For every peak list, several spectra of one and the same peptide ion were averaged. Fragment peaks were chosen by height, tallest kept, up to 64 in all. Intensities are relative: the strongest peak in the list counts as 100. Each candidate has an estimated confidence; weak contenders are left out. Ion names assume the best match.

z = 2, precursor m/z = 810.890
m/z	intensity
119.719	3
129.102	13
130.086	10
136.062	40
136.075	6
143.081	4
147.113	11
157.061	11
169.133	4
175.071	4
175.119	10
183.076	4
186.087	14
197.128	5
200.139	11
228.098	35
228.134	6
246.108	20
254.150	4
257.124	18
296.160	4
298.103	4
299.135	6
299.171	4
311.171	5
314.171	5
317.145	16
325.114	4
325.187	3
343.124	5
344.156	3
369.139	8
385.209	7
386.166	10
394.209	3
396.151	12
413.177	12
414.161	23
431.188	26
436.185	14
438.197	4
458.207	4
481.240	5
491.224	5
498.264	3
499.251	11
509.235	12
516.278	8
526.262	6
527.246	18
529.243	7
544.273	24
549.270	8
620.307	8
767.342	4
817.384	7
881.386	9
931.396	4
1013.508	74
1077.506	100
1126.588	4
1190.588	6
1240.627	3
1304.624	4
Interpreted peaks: y1 147.113; y3 436.185; y4 549.270; y5 620.307; y6 767.342; y7 881.386; y9 1077.506; y10 1190.588; y11 1304.624; b2 175.071; b3 246.108; b4 317.145; b5 431.188; b6 544.273; y1-H2O 129.102; y1-NH3 130.086; y7-CH4SO 817.384; y9-CH4SO 1013.508; y10-CH4SO 1126.588; y11-CH4SO 1240.627; b2-H2O 157.061; b3-H2O 228.098; b4-H2O 299.135; b5-H2O 413.177; b5-NH3 414.161; b6-H2O 526.262; b6-NH3 527.246; a6 516.278; internal AA 143.081; internal PV-CO 169.133; internal AN 186.087; internal PV 197.128; internal NI-CO 200.139; internal NI 228.134; internal AAN 257.124; internal ANI 299.171; internal PVN 311.171; internal NIP 325.187; internal SAAN 344.156; internal PVNM(+15.99) 458.207; internal PVNM(+15.99)A 529.243
Top candidate: SSAANIPVNM(+15.99)ALC(+57.02)EK (confidence 0.99)
Molecular formula: C66H113N19O24S2
Matched intensity: 77%
Bonds covered: 11 of 14
From protein: Serine/threonine transporter SstT (sstT, P0AGE4)
Protein positions: 266-280
Protein's organism: Escherichia coli

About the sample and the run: Taxon: Escherichia coli. Fragmentation: HCD.